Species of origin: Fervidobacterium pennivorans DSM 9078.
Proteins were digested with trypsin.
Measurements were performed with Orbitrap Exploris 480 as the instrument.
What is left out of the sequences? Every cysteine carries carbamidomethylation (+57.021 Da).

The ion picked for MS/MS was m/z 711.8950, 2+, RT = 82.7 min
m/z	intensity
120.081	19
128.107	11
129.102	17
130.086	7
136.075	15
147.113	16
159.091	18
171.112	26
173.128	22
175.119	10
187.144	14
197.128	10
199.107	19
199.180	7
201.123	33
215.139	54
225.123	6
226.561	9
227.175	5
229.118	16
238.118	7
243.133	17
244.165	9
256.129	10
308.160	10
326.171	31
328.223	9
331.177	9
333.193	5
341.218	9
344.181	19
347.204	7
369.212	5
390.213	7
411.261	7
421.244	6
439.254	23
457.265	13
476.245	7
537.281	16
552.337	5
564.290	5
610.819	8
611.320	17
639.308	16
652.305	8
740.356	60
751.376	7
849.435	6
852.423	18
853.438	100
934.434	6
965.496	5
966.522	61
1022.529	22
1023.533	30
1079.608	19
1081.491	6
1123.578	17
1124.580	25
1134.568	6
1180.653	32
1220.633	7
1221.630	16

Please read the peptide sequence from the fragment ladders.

Since the precursor at m/z 711.8950 has charge 2+, its neutral mass is 1421.775 Da.

The y series goes from the C-terminus, and its starting value is water plus a proton (19.018):
y1 175.119: +156.101 = R
y3 347.204: +172.085 = possibly A + T (order not shown)
y4 476.245: +129.041 = E
y5 639.308: +163.063 = Y
y6 740.356: +101.048 = T
y7 853.438: +113.082 = L/I
y8 966.522: +113.084 = L/I
y9 1079.608: +113.086 = L/I
y10 1180.653: +101.045 = T
Step from the last y ion to MH+: 242.13 = possibly E + L/I, or K + N (order not shown)

b ladder, starting at 1.007 for a proton, read from the N-terminus:
b2 243.133: +242.126 = possibly E + L/I, or K + N (order not shown)
b3 344.181: +101.048 = T
b4 457.265: +113.084 = L/I

Together the steps give <gap 242.126>TLLLTYE<gap 172.085>R, with each open stretch written as its mass. Any L could be I.

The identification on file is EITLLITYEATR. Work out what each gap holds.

242.126: EI, 242.127 by calculation
172.085: AT, 172.085 by calculation
The peptide's calculated mass is 1421.777 Da.

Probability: 0.99
Annotation: immonium Y 136.075, y1 175.119, internal LL-CO 199.180, a2 215.139, b2-H2O 225.123, internal LL 227.175, b2 243.133, b3-H2O 326.171, internal ITL 328.223, b3 344.181, y3 347.204, b4-H2O 439.254, b4 457.265, y4 476.245, b5-H2O 552.337, y5 639.308, y6 740.356, y7 853.438, y8 966.522, y9 1079.608, y10 1180.653